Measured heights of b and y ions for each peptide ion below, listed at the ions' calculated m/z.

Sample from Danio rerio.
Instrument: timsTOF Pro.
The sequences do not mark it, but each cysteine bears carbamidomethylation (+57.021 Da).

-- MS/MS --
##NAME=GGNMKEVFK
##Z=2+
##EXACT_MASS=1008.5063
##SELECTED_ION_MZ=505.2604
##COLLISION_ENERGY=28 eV
895.471  26 <y7>
863.408  18 <b8>
781.428  100 <y6>
716.340  51 <b7>
650.387  67 <y5>
617.271  29 <b6>
522.292  41 <y4>
488.229  6 <b5>
393.250  26 <y3>
360.134  16 <b4>
294.181  64 <y2>
229.093  18 <b3>

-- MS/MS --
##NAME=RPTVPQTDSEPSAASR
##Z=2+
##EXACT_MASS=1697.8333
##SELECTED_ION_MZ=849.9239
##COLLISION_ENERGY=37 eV
1366.660  14 <b13>
1111.538  49 <b10>
1020.459  57 <y10>
895.463  65 <b8>
804.385  100 <y8>
780.436  37 <b7>
588.310  51 <y6>
454.277  63 <b4>

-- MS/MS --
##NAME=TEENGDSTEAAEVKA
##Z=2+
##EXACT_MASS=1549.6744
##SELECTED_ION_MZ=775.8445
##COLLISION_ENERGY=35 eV
1461.634  3 <b14>
1449.634  6 <y14>
1333.539  10 <b13>
1320.591  25 <y13>
1234.471  29 <b12>
1191.549  50 <y12>
1105.428  24 <b11>
1077.506  85 <y11>
1034.391  22 <b10>
1020.484  60 <y10>
963.354  40 <b9>
905.457  93 <y9>
834.311  16 <b8>
818.425  67 <y8>
733.263  40 <b7>
717.378  90 <y7>
646.231  59 <b6>
588.335  100 <y6>
531.205  24 <b5>
517.298  77 <y5>
474.183  46 <b4>
446.261  74 <y4>
360.140  93 <b3>
317.218  92 <y3>
231.098  67 <b2>
218.150  28 <y2>

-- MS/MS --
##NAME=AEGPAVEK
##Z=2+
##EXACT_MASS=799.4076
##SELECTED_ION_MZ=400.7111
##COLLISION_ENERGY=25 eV
729.378  10 <y7>
654.309  2 <b7>
600.335  100 <y6>
543.314  20 <y5>
525.267  2 <b6>
446.261  18 <y4>
426.198  1 <b5>
375.224  16 <y3>
355.161  14 <b4>
276.155  16 <y2>
258.108  3 <b3>
201.087  2 <b2>

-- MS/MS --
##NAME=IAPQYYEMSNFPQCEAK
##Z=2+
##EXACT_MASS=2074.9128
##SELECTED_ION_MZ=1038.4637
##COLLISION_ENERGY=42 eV
1344.593  47 <b11>
1340.561  43 <y11>
1211.518  55 <y10>
1083.482  10 <b9>
1080.478  47 <y9>
996.450  24 <b8>
993.446  31 <y8>
879.403  31 <y7>
865.409  57 <b7>
736.366  23 <b6>
732.334  100 <y6>
635.282  51 <y5>
573.303  61 <b5>
507.223  43 <y4>
410.240  59 <b4>
347.193  40 <y3>
282.181  11 <b3>

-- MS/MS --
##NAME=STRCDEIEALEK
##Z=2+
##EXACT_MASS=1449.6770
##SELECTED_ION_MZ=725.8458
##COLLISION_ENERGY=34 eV
1304.579  25 <b11>
1175.536  15 <b10>
1062.452  31 <b9>
991.415  29 <b8>
862.372  41 <b7>
831.446  40 <y7>
749.288  57 <b6>
702.403  12 <y6>
620.246  30 <b5>
589.319  42 <y5>
505.219  10 <b4>
460.277  100 <y4>
389.239  59 <y3>
345.188  69 <b3>
276.155  59 <y2>

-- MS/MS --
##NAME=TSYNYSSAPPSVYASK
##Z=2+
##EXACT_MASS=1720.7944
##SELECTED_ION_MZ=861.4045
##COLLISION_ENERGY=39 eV
1093.552  20 <y11>
1006.520  12 <y10>
971.411  11 <b9>
919.488  16 <y9>
874.358  9 <b8>
848.451  100 <y8>
803.321  51 <b7>
751.398  9 <y7>
716.289  23 <b6>
629.257  45 <b5>
567.314  12 <y5>
468.245  48 <y4>
466.193  9 <b4>
352.150  32 <b3>
305.182  34 <y3>
234.145  15 <y2>

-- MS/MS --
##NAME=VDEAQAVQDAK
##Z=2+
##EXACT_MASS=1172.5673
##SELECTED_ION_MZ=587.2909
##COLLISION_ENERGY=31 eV
1074.506  52 <y10>
959.479  9 <y9>
956.432  69 <b9>
830.437  28 <y8>
759.400  11 <y7>
631.341  11 <y6>
614.278  71 <b6>
560.304  27 <y5>
543.241  10 <b5>
461.235  38 <y4>
415.182  72 <b4>
344.145  100 <b3>
333.177  43 <y3>
218.150  23 <y2>

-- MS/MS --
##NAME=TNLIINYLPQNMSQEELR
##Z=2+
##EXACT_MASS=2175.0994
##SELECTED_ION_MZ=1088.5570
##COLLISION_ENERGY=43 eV
1621.764  9 <y13>
1507.721  33 <y12>
1415.735  9 <b12>
1344.658  50 <y11>
1231.574  48 <y10>
1042.593  7 <b9>
1006.462  15 <y8>
945.540  100 <b8>
892.419  11 <y7>
832.456  53 <b7>
761.379  17 <y6>
674.347  15 <y5>
669.393  46 <b6>
555.350  11 <b5>
546.288  27 <y4>
442.266  44 <b4>
417.246  46 <y3>
329.182  72 <b3>
216.098  11 <b2>